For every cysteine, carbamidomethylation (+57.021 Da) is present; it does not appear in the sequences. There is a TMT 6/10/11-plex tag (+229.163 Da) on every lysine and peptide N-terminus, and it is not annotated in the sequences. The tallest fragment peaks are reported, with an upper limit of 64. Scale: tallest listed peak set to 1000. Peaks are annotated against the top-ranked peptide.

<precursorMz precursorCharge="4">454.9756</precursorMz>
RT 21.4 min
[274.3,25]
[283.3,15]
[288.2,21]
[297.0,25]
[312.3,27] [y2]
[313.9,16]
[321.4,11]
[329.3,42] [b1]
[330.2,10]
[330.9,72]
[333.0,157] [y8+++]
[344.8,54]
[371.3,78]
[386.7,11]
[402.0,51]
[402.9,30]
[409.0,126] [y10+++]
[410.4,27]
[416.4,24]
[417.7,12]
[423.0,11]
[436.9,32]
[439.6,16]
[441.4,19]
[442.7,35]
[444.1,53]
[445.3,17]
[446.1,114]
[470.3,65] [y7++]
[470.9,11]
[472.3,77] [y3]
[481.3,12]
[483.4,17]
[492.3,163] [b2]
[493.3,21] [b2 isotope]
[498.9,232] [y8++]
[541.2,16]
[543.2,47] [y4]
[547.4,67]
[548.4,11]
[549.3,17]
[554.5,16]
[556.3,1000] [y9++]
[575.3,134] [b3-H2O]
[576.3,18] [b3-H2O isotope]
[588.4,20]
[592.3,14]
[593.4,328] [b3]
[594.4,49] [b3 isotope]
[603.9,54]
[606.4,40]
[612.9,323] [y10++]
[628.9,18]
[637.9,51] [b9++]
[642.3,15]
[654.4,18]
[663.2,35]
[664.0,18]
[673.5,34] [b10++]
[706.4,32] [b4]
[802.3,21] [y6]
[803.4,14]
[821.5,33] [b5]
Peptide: VYTLDGHCVACHR (99%)
Molecular formula: C74[13C]4H122N23[15N]O22S2
Monoisotopic mass: 1815.8711 Da
Error: +1.2 ppm
Protein's organism: Homo sapiens
Precursor neutral mass: 1815.873 Da

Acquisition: The sample analysed here came from Homo sapiens. Recorded for this sample: run type: fraction series; strain: Jurkat; material: cells; health: T-cell acute lymphoblastic leukemia cell line; time: 4 hours; tmt channels: vehicle (DMSO) x3, ALV1 1 µM, ALV2 1 µM; fraction: 3. Digestion of the proteins employed trypsin. Instrument: Orbitrap Fusion Lumos, CID. Fragment tolerance: 0.5 m/z.